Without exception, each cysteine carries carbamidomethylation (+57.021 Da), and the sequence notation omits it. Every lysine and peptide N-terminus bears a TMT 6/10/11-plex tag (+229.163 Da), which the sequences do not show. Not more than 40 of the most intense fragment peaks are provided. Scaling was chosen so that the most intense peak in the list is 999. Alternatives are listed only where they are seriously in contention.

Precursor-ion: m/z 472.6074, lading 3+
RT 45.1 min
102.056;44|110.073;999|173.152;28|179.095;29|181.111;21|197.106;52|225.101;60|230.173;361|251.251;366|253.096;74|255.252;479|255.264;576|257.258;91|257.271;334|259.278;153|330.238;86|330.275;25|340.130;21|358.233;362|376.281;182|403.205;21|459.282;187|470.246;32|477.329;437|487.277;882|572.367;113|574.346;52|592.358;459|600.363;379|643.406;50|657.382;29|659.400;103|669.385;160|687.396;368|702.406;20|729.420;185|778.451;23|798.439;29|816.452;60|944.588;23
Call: QEISHDTK
Confidence: fairly high, 90%
Monoisotopic mass: 1414.7822 Da
Explained intensity: 72%
Bonds covered: 7 of 7
Source protein: NADH-cytochrome b5 reductase (A0A3Q2EK63)
Residues: 54-61
Taxon: Cyprinodon variegatus
Stretches of unproven order: none
What each peak is:
- 102.056: E immonium
- 110.073: H immonium
- 197.106: int. SH-CO
- 225.101: int. SH
- 230.173: whole tag
- 253.096: int. HD
- 330.238: a1
- 340.130: int. SHD
- 358.233: b1
- 376.281: y1
- 459.282: a2
- 470.246: b6++
- 477.329: y2
- 487.277: b2
- 572.367: a3
- 574.346: y3-H2O
- 592.358: y3
- 600.363: b3
- 659.400: a4
- 669.385: b4-H2O
- 687.396: b4
- 729.420: y4
- 798.439: y5-H2O
- 816.452: y5

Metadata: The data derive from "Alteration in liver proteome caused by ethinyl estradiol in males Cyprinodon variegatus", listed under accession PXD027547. The biological material was derived from Cyprinodon variegatus. The sample: run type: fraction series; material: liver; sex: male; TMT mix: 5 ethinyl estradiol 100 ng/L pools and 5 solvent control (DMSO) pools; time: 7 days exposure. The digesting enzyme was trypsin. Spectra from LTQ Orbitrap Elite.